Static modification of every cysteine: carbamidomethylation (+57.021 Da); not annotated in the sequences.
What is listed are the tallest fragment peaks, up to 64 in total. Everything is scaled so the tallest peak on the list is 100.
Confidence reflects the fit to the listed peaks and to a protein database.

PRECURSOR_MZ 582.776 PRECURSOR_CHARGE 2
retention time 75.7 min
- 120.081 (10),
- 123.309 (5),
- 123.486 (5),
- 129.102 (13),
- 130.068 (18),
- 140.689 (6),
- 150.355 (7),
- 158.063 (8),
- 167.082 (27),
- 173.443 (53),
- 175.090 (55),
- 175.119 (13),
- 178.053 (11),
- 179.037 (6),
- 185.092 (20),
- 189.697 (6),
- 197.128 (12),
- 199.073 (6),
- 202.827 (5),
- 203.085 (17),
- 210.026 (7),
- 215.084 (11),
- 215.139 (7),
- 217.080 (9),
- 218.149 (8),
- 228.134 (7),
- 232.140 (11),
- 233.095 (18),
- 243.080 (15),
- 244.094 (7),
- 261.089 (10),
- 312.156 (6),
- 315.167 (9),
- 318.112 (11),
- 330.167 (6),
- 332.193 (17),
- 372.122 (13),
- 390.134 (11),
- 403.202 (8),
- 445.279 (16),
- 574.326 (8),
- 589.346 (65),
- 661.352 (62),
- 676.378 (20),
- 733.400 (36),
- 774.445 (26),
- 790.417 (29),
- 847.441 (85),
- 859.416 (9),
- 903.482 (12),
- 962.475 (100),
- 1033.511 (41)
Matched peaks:
  175.12 y1
  232.14 y2
  589.35 y5
  676.38 y6
  733.40 y7
  790.42 y8
  847.44 y9
  962.48 y10
  1033.51 y11
  203.09 b2
  318.11 b3
  175.09 a2
  167.08 internal-SP-18
  185.09 internal-SP
  244.09 internal-ADG
  120.08 imm F
Candidate: MADGGGSPFLGR
How sure: 0.99
Elemental formula: C49H77N15O16S
Monoisotopic mass: 1163.5393 Da
Backbone bonds with an ion: 9 of 11
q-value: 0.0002
Source protein: Vinexin (Sorbs3, Q9R1Z8)
Location: 406-417
Observed mass: 1163.537 Da
Order not fixed by the main ion series: P8-L10

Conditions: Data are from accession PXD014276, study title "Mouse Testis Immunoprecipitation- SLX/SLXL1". Sampled organism(s): Mus musculus. Sample conditions: material: testis lysate; treatment: SLX/SLXL1 antibody immunoprecipitation. The digest was prepared with trypsin. Fragmentation type: HCD.